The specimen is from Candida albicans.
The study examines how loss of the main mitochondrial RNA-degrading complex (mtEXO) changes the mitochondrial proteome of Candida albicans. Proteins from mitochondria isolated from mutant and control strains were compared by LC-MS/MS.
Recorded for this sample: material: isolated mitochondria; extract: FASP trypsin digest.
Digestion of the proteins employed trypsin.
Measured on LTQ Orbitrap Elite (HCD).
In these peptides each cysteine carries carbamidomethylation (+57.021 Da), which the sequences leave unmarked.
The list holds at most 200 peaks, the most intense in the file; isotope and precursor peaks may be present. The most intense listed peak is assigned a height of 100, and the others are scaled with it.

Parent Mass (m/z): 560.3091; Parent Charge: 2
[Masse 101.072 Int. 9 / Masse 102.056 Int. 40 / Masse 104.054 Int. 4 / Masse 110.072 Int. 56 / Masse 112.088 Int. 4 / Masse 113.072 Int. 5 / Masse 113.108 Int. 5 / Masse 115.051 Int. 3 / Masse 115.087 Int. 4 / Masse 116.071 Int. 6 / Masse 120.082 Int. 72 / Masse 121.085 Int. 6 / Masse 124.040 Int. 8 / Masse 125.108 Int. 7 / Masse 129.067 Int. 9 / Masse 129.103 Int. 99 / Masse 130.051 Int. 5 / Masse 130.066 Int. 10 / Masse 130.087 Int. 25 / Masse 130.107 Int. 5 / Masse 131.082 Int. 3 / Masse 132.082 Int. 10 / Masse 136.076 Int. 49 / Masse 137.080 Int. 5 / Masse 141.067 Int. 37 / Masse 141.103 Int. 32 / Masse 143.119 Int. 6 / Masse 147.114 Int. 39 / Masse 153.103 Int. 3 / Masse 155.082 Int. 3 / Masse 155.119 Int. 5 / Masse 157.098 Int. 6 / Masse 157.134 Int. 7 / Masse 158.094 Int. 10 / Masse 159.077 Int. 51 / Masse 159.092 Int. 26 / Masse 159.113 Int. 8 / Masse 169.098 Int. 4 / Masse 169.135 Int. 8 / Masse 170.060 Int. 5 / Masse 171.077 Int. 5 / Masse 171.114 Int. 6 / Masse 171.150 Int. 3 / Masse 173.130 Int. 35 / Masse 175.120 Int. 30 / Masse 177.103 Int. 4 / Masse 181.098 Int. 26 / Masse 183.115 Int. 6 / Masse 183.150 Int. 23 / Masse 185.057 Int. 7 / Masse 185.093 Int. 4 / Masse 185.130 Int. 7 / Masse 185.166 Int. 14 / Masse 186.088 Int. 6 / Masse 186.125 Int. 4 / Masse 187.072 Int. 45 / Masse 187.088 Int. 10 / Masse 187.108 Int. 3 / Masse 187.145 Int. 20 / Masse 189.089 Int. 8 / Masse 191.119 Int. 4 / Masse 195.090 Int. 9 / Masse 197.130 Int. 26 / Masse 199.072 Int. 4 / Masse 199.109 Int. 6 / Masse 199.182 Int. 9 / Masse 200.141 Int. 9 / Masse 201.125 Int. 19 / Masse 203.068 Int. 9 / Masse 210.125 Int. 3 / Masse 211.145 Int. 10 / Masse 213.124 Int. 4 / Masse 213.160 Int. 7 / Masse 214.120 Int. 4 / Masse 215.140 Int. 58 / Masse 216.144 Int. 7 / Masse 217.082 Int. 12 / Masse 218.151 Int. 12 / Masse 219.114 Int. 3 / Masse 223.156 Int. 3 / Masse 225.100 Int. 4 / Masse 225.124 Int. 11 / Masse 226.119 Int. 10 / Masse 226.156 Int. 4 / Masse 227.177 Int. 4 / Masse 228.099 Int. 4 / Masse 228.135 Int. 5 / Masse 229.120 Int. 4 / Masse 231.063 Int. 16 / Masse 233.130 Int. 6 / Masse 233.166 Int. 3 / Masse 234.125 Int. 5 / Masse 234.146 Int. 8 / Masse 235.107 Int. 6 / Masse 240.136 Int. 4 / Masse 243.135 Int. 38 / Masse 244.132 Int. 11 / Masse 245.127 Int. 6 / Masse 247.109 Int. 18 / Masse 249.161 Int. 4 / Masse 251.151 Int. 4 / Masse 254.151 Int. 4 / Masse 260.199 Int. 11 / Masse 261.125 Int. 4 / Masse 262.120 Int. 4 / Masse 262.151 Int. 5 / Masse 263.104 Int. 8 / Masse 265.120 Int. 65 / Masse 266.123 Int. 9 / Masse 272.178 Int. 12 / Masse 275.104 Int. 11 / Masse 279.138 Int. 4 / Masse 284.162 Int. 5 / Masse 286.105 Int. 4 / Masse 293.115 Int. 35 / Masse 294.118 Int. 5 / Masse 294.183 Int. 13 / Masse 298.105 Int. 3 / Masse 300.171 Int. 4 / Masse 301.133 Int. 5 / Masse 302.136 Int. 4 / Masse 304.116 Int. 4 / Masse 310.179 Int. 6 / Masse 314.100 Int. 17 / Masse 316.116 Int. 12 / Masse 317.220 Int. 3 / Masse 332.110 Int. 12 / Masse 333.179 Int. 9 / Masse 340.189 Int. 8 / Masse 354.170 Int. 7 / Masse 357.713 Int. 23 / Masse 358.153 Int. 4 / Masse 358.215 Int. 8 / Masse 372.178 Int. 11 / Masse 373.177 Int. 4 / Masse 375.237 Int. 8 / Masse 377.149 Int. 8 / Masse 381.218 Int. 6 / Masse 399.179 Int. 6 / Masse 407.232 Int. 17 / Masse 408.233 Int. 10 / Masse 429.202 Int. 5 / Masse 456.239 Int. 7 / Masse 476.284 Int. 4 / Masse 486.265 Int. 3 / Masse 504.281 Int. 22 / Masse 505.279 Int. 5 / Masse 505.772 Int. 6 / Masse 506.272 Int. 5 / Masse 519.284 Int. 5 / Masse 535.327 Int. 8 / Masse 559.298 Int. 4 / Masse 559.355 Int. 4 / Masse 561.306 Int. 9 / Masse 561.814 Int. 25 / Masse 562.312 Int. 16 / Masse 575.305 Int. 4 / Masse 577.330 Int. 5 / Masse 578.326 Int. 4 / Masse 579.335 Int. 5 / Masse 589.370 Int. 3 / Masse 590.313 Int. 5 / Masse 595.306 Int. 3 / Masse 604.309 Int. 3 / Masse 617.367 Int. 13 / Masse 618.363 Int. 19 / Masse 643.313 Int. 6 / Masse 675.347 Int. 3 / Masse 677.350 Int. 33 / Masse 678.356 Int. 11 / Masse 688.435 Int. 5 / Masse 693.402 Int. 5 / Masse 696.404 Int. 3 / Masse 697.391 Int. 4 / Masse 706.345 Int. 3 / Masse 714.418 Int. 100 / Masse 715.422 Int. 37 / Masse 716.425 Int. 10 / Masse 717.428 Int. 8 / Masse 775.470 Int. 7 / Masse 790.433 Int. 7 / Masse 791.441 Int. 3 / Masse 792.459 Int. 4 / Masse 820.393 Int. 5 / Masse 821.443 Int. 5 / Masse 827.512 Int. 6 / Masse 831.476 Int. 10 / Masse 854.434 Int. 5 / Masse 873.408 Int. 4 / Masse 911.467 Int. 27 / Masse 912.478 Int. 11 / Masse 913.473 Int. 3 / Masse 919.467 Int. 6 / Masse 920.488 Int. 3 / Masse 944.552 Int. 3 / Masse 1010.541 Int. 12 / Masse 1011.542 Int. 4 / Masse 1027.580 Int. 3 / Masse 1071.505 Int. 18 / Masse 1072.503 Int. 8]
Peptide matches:
- EYIPIELSR | 99%
Mods: none
Precursor error: +5.8 ppm
Matched intensity: 23%
Bond coverage: 7 of 8
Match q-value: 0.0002
From protein: Endoplasmic reticulum protein ERp29, C-terminal domain family protein (FOB64_000647, A0A8H6F7A0)
Organism: Candida albicans
Order not shown by the fragments: E1-Y2
Fragment assignments:
102.056 a1+
112.088 immonium R-NH3
136.076 immonium Y
137.080 immonium Y iso1
158.094 y1-NH3+
175.120 y1+
244.132 y4-NH3++
245.127 y2-NH3+
262.151 y2+
265.120 a2+
266.123 a2+ iso1
275.104 b2-H2O+
293.115 b2+
294.118 b2+ iso1
340.189 PIE internal
357.713 y6++
358.215 y6++ iso1
375.237 y3+
486.265 y4-H2O+
504.281 y4+
617.367 y5+
696.404 y6-H2O+
697.391 y6-NH3+
714.418 y6+
715.422 y6+ iso1
716.425 y6+ iso2
717.428 y6+ iso3
Probable co-eluting peptide: GEEIEIVGGFDKPYK, charge 3, m/z 560.96; its peaks: y1+ 147.114, b2+ 187.072, y2+ 310.179, b3+ 316.116, y3+ 407.232, b4+ 429.202, y4+ 535.327, y8+ 911.467, y9+ 1010.541